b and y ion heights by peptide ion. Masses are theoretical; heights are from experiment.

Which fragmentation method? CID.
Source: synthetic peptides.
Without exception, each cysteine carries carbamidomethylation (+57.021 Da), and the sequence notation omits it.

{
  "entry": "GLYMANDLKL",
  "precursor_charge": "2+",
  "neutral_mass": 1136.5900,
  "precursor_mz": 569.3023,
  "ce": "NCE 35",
  "peaks": [[171.113, 4, "b2"], [260.197, 36, "y2"], [334.176, 36, "b3"], [337.198, 1, "y6++"], [373.281, 10, "y3"], [465.217, 19, "b4"], [484.250, 100, "y8++"], [488.308, 12, "y4"], [503.755, 77, "b9++"], [536.254, 30, "b5"], [540.792, 24, "y9++"], [602.351, 31, "y5"], [650.297, 14, "b6"], [673.388, 70, "y6"], [765.324, 12, "b7"], [804.428, 67, "y7"], [878.408, 56, "b8"], [967.492, 41, "y8"], [1006.503, 64, "b9"]]
}

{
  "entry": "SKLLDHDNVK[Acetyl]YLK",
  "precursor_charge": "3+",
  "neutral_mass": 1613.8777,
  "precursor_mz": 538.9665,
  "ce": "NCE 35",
  "peaks": [[216.134, 6, "b2"], [260.197, 1, "y2"], [329.218, 3, "b3"], [347.698, 1, "b6++"], [405.211, 5, "b7++"], [423.260, 2, "y3"], [442.302, 2, "b4"], [461.256, 1, "y7++"], [462.233, 2, "b8++"], [511.767, 3, "b9++"], [529.785, 9, "y8++"], [557.329, 2, "b5"], [587.299, 11, "y9++"], [593.366, 8, "y4"], [596.820, 4, "b10++"], [643.841, 19, "y10++"], [678.351, 6, "b11++"], [692.434, 3, "y5"], [694.388, 2, "b6"], [700.383, 100, "y11++"], [734.893, 7, "b12++"], [806.477, 5, "y6"], [921.504, 4, "y7"]]
}

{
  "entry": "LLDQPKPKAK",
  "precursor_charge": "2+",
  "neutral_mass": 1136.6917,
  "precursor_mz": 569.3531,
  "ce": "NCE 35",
  "peaks": [[218.150, 8, "y2"], [227.175, 27, "b2"], [334.726, 1, "y6++"], [342.202, 18, "b3"], [346.245, 1, "y3"], [398.756, 7, "y7++"], [443.298, 35, "y4"], [456.269, 49, "y8++"], [460.782, 4, "b8++"], [470.261, 17, "b4"], [496.300, 9, "b9++"], [512.811, 26, "y9++"], [668.445, 100, "y6"], [695.409, 8, "b6"], [792.461, 3, "b7"], [796.504, 5, "y7"], [911.531, 35, "y8"], [920.556, 22, "b8"], [991.594, 23, "b9"]]
}

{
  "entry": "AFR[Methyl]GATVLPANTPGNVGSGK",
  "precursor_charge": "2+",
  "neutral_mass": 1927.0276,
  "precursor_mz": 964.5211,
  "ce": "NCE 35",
  "peaks": [[291.166, 2, "y3"], [348.188, 9, "y4"], [389.230, 1, "b3"], [447.256, 7, "y5"], [517.288, 1, "b5"], [549.781, 2, "y12++"], [561.299, 4, "y6"], [606.323, 2, "y13++"], [618.321, 8, "y7"], [684.375, 1, "b14++"], [706.381, 2, "y15++"], [715.373, 60, "y8"], [717.404, 18, "b7"], [741.397, 1, "b15++"], [741.899, 5, "y16++"], [770.410, 2, "y17++"], [790.931, 2, "b16++"], [816.421, 12, "y9"], [819.442, 2, "b17++"], [830.488, 100, "b8"], [855.468, 4, "y18++"], [891.468, 3, "b19++"], [927.541, 6, "b9"], [929.003, 4, "y19++"], [930.464, 7, "y10"], [998.578, 10, "b10"], [1001.501, 2, "y11"], [1098.554, 83, "y12"], [1112.621, 23, "b11"], [1211.638, 11, "y13"], [1213.669, 60, "b12"], [1310.706, 4, "y14"], [1367.743, 9, "b14"], [1411.754, 4, "y15"], [1481.786, 14, "b15"], [1482.791, 2, "y16"], [1539.812, 3, "y17"], [1580.854, 13, "b16"], [1637.876, 4, "b17"], [1724.908, 4, "b18"], [1781.929, 1, "b19"]]
}

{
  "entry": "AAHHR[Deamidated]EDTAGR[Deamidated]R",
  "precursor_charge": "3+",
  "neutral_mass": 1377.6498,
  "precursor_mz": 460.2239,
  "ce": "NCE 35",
  "peaks": [[143.081, 2, "b2"], [175.119, 16, "y1"], [195.116, 4, "y3++"], [230.635, 1, "y4++"], [280.140, 5, "b3"], [281.159, 15, "y5++"], [287.646, 6, "b5++"], [332.204, 3, "y2"], [338.672, 8, "y6++"], [352.167, 38, "b6++"], [389.226, 100, "y3"], [403.194, 5, "y7++"], [409.681, 71, "b7++"], [417.199, 57, "b4"], [460.263, 6, "y4"], [481.736, 20, "y8++"], [495.723, 40, "b9++"], [550.266, 12, "y9++"], [561.310, 44, "y5"], [574.284, 2, "b5"], [602.776, 10, "b11++"], [618.795, 26, "y10++"], [654.314, 1, "y11++"], [676.337, 26, "y6"], [703.327, 3, "b6"], [805.380, 11, "y7"], [818.354, 6, "b7"]]
}

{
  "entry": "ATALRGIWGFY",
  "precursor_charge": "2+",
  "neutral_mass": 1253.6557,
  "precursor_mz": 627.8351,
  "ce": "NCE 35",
  "peaks": [[182.081, 5, "y1"], [244.129, 5, "b3"], [285.672, 2, "b6++"], [329.150, 16, "y2"], [357.213, 4, "b4"], [386.171, 23, "y3"], [435.253, 2, "b8++"], [449.732, 2, "y7++"], [463.764, 7, "b9++"], [506.274, 4, "y8++"], [513.314, 23, "b5"], [537.298, 99, "b10++"], [541.793, 12, "y9++"], [570.336, 9, "b6"], [572.250, 70, "y4"], [592.317, 11, "y10++"], [683.420, 100, "b7"], [685.334, 5, "y5"], [742.356, 16, "y6"], [869.499, 99, "b8"], [898.457, 11, "y7"], [926.521, 30, "b9"], [1011.541, 7, "y8"], [1073.589, 35, "b10"], [1082.578, 6, "y9"]]
}

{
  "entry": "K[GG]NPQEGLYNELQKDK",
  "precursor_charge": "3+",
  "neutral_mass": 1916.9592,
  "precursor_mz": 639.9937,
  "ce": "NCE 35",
  "peaks": [[262.140, 1, "y2"], [357.188, 6, "b2"], [390.235, 2, "y3"], [437.735, 1, "y7++"], [518.293, 2, "y4"], [519.267, 4, "y8++"], [582.299, 1, "b4"], [604.320, 6, "y10++"], [631.377, 5, "y5"], [668.841, 2, "y11++"], [711.342, 2, "b5"], [732.870, 2, "y12++"], [760.420, 2, "y6"], [764.873, 2, "b12++"], [768.363, 2, "b6"], [781.396, 100, "y13++"], [838.418, 13, "y14++"], [874.463, 4, "y7"], [881.448, 3, "b7"], [886.434, 6, "b14++"], [1037.526, 3, "y8"], [1044.511, 1, "b8"], [1207.632, 1, "y10"]]
}

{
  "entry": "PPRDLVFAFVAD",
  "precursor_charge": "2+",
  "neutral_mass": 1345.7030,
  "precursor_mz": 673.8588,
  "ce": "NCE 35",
  "peaks": [[205.082, 2, "y2"], [304.150, 4, "y3"], [339.700, 1, "b6++"], [351.214, 6, "b3"], [413.235, 9, "b7++"], [448.753, 47, "b8++"], [451.219, 4, "y4"], [466.241, 9, "b4"], [522.256, 100, "y5"], [571.821, 76, "b10++"], [579.325, 9, "b5"], [607.340, 36, "b11++"], [625.332, 2, "y11++"], [678.393, 18, "b6"], [825.462, 19, "b7"], [881.477, 2, "y8"], [896.499, 44, "b8"], [996.504, 3, "y9"], [1043.567, 43, "b9"], [1142.636, 11, "b10"]]
}

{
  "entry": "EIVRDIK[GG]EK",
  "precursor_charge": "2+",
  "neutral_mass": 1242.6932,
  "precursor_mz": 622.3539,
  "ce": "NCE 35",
  "peaks": [[243.134, 2, "b2"], [276.155, 6, "y2"], [451.756, 2, "y6++"], [484.780, 2, "b7++"], [498.303, 5, "b4"], [501.291, 7, "y7++"], [518.293, 11, "y3"], [549.301, 2, "b8++"], [557.833, 20, "y8++"], [613.330, 100, "b5"], [631.377, 12, "y4"], [726.414, 17, "b6"], [746.404, 6, "y5"], [902.505, 3, "y6"], [968.552, 23, "b7"], [1001.574, 4, "y7"], [1097.595, 25, "b8"]]
}